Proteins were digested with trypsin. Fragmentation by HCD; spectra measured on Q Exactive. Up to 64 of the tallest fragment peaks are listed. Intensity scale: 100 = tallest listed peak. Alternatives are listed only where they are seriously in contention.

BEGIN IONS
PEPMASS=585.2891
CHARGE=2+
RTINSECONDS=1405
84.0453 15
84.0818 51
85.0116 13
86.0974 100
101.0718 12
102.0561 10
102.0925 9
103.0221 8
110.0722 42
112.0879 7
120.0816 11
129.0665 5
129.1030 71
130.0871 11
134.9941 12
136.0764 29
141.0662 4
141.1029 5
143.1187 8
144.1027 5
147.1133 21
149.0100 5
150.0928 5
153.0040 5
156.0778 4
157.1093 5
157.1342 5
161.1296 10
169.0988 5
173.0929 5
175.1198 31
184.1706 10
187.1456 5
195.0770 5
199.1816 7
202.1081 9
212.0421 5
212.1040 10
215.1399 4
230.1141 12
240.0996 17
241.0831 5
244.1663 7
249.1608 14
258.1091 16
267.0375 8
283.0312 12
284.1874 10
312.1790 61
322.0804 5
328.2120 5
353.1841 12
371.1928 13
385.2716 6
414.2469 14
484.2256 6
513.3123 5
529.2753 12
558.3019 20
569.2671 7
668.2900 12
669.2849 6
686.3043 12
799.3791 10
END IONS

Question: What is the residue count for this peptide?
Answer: Residues: 9.

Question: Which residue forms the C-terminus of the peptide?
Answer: Arginine (R).

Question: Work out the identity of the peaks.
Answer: {"y1 +R": 175.1198, "y2 +H": 312.1790, "y4 +GD": 484.2256, "y5 +W(ox)": 686.3043, "y6 +I": 799.3791, "b2 +QE": 258.1091, "b3 +I": 371.1928, "y1-H2O": 157.1093, "y5-H2O": 668.2900, "y5-NH3": 669.2849, "b2-H2O": 240.0996, "b2-NH3": 241.0831, "b3-H2O": 353.1841, "a1": 101.0718, "a2": 230.1141, "imm(E-H2O)": 84.0453, "imm(L/I)": 86.0974, "imm(E)": 102.0561, "imm(H)": 110.0722, "imm(R-NH3)": 112.0879}

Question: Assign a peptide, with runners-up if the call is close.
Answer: QEIIW(ox)GDHR
Chance of being right: 0.90

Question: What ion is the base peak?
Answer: m/z 86.0974 is due to imm(L/I), that is, the immonium ion of leucine or isoleucine.

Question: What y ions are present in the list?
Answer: y1, y2, y4, y5 and y6.

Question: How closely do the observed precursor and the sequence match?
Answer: Theoretical m/z = 585.2885, thus error = +1.0 ppm.